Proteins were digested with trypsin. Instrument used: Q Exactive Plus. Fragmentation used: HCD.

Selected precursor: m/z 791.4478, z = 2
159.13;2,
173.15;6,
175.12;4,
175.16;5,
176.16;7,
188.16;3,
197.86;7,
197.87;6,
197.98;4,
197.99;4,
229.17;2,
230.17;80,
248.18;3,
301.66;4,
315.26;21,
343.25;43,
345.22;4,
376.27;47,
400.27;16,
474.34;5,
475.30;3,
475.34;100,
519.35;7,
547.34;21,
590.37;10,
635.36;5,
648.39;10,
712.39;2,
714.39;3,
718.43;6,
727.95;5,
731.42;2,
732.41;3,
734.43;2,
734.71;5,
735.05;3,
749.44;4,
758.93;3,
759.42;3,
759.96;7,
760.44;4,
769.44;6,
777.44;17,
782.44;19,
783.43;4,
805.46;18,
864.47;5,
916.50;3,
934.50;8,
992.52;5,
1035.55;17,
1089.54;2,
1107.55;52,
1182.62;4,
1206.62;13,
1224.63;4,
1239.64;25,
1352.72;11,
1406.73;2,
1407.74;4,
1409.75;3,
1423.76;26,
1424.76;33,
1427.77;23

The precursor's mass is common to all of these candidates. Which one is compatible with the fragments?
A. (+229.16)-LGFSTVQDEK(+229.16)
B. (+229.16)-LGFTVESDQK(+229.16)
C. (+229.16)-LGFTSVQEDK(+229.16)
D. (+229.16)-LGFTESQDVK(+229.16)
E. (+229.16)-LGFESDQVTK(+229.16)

Select D ((+229.16)-LGFTESQDVK(+229.16)).

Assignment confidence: almost certain, 99%
Fragment annotation: 376.27 -> y1; 475.34 -> y2; 590.37 -> y3; 718.43 -> y4; 805.46 -> y5; 934.50 -> y6; 1035.55 -> y7; 1182.62 -> y8; 1239.64 -> y9; 343.25 -> b1; 400.27 -> b2; 547.34 -> b3; 648.39 -> b4; 777.44 -> b5; 864.47 -> b6; 992.52 -> b7; 1107.55 -> b8; 1206.62 -> b9; 916.50 -> y6-H2O; 759.42 -> b5-H2O; 1089.54 -> b8-H2O; 315.26 -> a1; 519.35 -> a3; 749.44 -> a5; 782.44 -> p-H2O(2+); 230.17 -> whole tag